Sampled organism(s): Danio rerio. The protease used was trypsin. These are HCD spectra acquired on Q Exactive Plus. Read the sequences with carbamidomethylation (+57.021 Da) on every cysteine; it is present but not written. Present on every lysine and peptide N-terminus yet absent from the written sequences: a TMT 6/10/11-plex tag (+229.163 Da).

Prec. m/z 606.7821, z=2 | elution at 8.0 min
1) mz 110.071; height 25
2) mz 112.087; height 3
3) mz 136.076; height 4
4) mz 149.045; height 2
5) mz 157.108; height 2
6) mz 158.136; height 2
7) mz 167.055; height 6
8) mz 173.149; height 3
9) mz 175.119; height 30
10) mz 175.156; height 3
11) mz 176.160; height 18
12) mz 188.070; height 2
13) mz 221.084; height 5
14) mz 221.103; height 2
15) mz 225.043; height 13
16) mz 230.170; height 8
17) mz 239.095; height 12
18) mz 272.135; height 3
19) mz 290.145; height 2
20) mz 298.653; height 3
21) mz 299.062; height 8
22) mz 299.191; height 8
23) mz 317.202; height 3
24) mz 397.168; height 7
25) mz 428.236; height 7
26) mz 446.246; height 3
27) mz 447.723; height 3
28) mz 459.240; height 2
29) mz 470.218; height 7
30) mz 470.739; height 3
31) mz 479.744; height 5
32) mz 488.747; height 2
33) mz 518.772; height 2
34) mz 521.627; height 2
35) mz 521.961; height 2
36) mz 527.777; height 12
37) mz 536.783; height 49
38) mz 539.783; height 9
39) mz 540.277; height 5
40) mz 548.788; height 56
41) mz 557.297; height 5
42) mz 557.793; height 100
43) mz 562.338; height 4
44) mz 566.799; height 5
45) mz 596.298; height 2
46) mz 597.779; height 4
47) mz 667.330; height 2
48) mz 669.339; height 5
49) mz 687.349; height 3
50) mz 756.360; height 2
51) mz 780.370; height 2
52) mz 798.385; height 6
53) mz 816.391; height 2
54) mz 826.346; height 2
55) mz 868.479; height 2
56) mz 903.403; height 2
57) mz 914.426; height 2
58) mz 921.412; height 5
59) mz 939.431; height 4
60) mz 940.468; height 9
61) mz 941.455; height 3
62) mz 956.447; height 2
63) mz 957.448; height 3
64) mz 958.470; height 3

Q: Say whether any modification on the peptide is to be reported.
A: The answer is yes: phosphorylation on S1.

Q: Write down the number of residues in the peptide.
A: It contains 8 residues.

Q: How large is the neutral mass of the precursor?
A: 1211.550 Da [(m/z − 1.00728) × 2].

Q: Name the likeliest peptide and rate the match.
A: S[+79.9663]PASDRDR (confidence 0.85); else SPAS[+79.9663]DRDR (confidence 0.15)

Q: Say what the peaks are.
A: immonium R-NH3 = 112.087; y1-H2O = 157.108; y1 = 175.119; cleaved tag = 230.170; y2-H2O = 272.135; y2 = 290.145; b1 = 397.168; y3-H2O = 428.236; y3 = 446.246; b7-H3PO4²⁺ = 470.739; p-H3PO4²⁺ = 557.793; p-H2O²⁺ = 597.779; b5-H3PO4 = 669.339; y7-H2O = 798.385; y7 = 816.391; b7-H3PO4 = 940.468

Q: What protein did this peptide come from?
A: Terminal uridylyltransferase 7 (tut7, A0AC58JMP8), residues 1147 to 1154.

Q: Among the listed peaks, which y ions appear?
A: y1, y2, y3 and y7.

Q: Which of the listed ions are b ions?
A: b1.

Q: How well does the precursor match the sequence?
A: The expected m/z is 606.7822, making the error -0.2 ppm.